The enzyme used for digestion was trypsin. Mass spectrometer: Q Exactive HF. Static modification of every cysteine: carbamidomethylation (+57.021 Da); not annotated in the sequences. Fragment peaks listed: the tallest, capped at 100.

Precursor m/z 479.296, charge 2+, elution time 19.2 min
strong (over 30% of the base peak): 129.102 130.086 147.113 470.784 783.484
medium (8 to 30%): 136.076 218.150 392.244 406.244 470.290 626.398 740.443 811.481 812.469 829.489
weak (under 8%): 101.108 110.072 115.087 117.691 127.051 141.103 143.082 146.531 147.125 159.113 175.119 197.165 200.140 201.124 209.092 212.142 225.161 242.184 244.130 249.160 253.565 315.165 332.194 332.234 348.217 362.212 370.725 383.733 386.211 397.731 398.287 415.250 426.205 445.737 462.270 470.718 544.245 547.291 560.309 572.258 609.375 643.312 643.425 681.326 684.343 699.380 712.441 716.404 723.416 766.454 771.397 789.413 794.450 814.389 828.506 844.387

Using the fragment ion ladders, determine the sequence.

The precursor is at m/z 479.296, its charge is 2+, and its neutral mass is 956.577 Da.

y ladder, read from the C-terminal end, beginning with water plus a proton (19.018):
y1 147.113: +128.095 = K
y2 218.150: +71.037 = A
y3 332.194: +114.044 = N
y5 560.309: +228.115 = possibly D + L/I, or E + V
y6 716.404: +156.095 = R
y7 829.489: +113.085 = L/I
Delta (MH+ - last y): 128.10 = K

b series, reading in from the N-terminus, initial value a proton (1.007):
b2 242.184: +241.177 = possibly K + L/I
b3 398.287: +156.103 = R
b5 626.398: +228.111 = possibly D + L/I, or E + V, or M + P
b6 740.443: +114.045 = N
b7 811.481: +71.038 = A
Interval from the last b ion to the full peptide (MH+ less H2O): 128.09 = K

Together the steps give KLR(228.111 Da)NAK, with each open stretch written as its mass. Mass does not tell L from I, so L stands for either.

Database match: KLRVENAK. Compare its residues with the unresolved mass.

228.111: VE, 228.111 by calculation
Peptide mass: 956.577 Da (calculated).

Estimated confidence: 99%
Ion assignments: [(101.11, "a1"), (129.10, "y1-H2O"), (130.09, "y1-NH3"), (147.11, "y1"), (200.14, "y2-H2O"), (201.12, "y2-NH3"), (218.15, "y2"), (225.16, "b2-NH3"), (242.18, "b2"), (315.17, "y3-NH3"), (332.19, "y3"), (362.21, "b6-NH3^2"), (370.73, "b6^2"), (397.73, "b7-NH3^2"), (398.29, "b3"), (406.24, "b7^2"), (415.25, "y7^2"), (470.29, "precursor-H2O^2"), (470.78, "precursor-NH3^2"), (560.31, "y5"), (609.38, "b5-NH3"), (626.40, "b5"), (699.38, "y6-NH3"), (716.40, "y6"), (723.42, "b6-NH3"), (740.44, "b6"), (783.48, "a7"), (794.45, "b7-NH3"), (811.48, "b7"), (812.47, "y7-NH3"), (829.49, "y7")]